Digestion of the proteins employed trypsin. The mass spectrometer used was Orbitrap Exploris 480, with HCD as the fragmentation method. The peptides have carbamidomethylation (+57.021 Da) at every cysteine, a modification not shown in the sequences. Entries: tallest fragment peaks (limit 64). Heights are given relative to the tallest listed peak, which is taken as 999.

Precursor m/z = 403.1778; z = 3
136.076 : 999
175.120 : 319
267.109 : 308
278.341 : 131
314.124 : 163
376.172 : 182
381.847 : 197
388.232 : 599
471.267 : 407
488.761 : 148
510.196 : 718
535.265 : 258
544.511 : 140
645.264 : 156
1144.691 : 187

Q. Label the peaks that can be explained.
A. y1 +R at 175.120 | y3 +NV at 388.232 | y4 +M[Oxidation] at 535.265 | b2 +HE at 267.109 | b4 +QD at 510.196 | y4-64 at 471.267 | precursor-64(3+) at 381.847 | imm(Y) at 136.076

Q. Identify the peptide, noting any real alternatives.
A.
1. HEQDYM[Oxidation]NVR: 0.99

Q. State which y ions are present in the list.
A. y1, y3 and y4.

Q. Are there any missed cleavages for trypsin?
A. No missed sites.